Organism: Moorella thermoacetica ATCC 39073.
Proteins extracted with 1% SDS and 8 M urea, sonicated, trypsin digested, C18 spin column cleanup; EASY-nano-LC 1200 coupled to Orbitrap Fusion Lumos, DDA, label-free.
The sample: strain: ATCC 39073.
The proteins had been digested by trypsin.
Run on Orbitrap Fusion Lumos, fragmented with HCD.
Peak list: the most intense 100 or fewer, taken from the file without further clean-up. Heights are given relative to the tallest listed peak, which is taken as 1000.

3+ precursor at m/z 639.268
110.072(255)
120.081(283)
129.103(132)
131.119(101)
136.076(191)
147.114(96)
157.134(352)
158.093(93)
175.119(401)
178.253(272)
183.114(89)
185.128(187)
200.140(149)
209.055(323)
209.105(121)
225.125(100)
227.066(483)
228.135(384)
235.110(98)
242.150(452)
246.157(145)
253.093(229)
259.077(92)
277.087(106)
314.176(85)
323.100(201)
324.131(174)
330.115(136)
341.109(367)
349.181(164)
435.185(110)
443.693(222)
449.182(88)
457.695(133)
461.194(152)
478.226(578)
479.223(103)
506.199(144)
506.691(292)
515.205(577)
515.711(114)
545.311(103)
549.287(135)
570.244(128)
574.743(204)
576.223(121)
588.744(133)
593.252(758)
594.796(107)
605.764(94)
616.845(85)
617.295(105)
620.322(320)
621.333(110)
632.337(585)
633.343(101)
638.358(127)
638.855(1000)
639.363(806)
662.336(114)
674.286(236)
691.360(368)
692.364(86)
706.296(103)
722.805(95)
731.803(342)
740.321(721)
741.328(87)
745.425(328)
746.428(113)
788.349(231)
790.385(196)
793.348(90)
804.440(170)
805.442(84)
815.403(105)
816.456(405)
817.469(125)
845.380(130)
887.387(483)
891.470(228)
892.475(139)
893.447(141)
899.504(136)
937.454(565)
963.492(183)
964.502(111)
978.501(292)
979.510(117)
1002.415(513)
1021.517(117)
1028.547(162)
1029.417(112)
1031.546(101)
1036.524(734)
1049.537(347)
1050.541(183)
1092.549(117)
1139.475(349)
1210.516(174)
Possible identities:
* EN[Ammonia-loss]NIDHAHDFFDESSR, probability 75%
Neutral mass: 1914.782 Da
Assignments: 175.12 = y1, 349.18 = y3, 478.23 = y4, 593.25 = y5, 740.32 = y6, 887.39 = y7, 1002.42 = y8, 1139.48 = y9, 570.24 = y9(2+), 1210.52 = y10, 605.76 = y10(2+), 674.29 = y11(2+), 731.80 = y12(2+), 788.35 = y13(2+), 845.38 = y14(2+), 227.07 = b2, 341.11 = b3, 457.70 = b8(2+), 1029.42 = b9, 515.21 = b9(2+), 588.74 = b10(2+), 158.09 = y1-NH3, 461.19 = y4-NH3, 576.22 = y5-NH3, 435.19 = y7-H2O(2+), 722.81 = y12-H2O(2+), 209.06 = b2-H2O, 323.10 = b3-H2O, 449.18 = b8-NH3(2+), 506.20 = b9-H2O(2+), 506.69 = b9-NH3(2+), 200.14 = NI-CO internal, 209.11 = HA internal, 228.14 = NI internal, 253.09 = DH internal, 324.13 = DHA internal, 110.07 = immonium H, 120.08 = immonium F, 515.71 = b9(2+) M+1, 741.33 = y6 M+1